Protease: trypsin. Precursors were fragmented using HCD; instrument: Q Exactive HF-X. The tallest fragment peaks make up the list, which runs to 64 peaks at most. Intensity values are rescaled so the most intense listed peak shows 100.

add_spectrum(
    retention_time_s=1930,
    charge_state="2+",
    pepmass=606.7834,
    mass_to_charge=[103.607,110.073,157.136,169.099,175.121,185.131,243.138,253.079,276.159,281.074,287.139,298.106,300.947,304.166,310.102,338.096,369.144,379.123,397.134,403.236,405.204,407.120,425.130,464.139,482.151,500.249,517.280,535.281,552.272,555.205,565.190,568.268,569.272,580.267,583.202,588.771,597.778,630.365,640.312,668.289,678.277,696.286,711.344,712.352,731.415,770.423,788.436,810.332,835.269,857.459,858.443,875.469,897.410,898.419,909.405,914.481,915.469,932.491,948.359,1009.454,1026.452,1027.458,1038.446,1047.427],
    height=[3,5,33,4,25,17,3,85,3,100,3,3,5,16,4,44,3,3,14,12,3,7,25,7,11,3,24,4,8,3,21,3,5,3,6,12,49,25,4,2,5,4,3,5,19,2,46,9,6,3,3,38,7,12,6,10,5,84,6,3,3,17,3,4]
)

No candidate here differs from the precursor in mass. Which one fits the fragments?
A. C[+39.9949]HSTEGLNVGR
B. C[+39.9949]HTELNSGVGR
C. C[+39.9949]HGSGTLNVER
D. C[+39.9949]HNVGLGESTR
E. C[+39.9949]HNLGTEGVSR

Answer: C (C[+39.9949]HGSGTLNVER). Tally of matched b and y ions: 5 for A, 5 for B, 19 for C, 5 for D and 5 for E.

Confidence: 90%
Peaks accounted for: 110.073 [Imm-H]; 175.121 [y1]; 253.079 [a2]; 281.074 [b2]; 287.139 [y2-NH3]; 304.166 [y2]; 310.102 [a3]; 338.096 [b3]; 397.134 [a4]; 403.236 [y3]; 407.120 [b4-H2O]; 425.130 [b4]; 464.139 [b5-H2O]; 482.151 [b5]; 500.249 [y4-NH3]; 517.280 [y4]; 535.281 [y10++]; 555.205 [a6]; 565.190 [b6-H2O]; 583.202 [b6]; 597.778 [precursor-H2O++]; 630.365 [y5]; 668.289 [a7]; 678.277 [b7-H2O]; 696.286 [b7]; 731.415 [y6]; 770.423 [y7-H2O]; 788.436 [y7]; 810.332 [b8]; 857.459 [y8-H2O]; 858.443 [y8-NH3]; 875.469 [y8]; 909.405 [b9]; 914.481 [y9-H2O]; 915.469 [y9-NH3]; 932.491 [y9]; 1038.446 [b10]